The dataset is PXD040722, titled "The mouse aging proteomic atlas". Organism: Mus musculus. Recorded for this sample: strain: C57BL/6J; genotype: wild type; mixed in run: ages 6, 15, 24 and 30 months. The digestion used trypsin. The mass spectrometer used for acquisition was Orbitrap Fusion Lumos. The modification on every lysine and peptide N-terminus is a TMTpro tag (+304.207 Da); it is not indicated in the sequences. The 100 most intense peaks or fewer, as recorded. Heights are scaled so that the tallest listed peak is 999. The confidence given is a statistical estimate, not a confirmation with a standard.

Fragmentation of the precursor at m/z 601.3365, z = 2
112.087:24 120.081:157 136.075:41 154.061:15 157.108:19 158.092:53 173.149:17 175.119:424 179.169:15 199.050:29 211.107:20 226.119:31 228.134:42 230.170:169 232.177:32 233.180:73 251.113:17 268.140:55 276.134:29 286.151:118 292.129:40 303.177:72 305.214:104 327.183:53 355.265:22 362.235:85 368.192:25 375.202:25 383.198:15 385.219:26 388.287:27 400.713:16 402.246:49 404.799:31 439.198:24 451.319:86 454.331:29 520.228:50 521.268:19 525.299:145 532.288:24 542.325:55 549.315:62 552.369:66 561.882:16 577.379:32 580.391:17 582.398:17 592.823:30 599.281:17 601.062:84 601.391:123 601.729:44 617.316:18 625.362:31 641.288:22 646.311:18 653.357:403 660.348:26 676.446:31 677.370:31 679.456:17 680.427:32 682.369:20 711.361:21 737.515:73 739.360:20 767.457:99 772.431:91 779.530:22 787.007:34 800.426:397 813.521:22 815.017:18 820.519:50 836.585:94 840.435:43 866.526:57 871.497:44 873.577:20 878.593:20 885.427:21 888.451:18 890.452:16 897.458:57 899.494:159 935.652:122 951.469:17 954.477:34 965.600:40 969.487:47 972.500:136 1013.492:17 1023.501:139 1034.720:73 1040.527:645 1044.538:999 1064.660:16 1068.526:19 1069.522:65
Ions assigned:
175.119 → y1 +R
303.177 → y2 +Q
402.246 → y3 +V
549.315 → y4 +F
677.370 → y5 +Q
840.435 → y6 +Y
362.235 → b1 +G
525.299 → b2 +Y
653.357 → b3 +Q
800.426 → b4 +F
899.494 → b5 +V
157.108 → y1-18
158.092 → y1-17
286.151 → y2-17
385.219 → y3-17
532.288 → y4-17
660.348 → y5-17
625.362 → a3
772.431 → a4
871.497 → a5
592.823 → precursor-17^2+
375.202 → internal QFV
439.198 → internal YQF
112.087 → immonium R-17
120.081 → immonium F
136.075 → immonium Y
305.214 → intact tag
Interpretation: GYQFVQR (99%)
PTMs: only the fixed ones; Elemental formula: C49[13C]7H85N13[15N]2O14; Theoretical neutral mass: 1200.6576 Da; Error: +0.7 ppm; Cleavages seen: 6 of 6; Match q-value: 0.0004; Precursor neutral mass: 1200.658 Da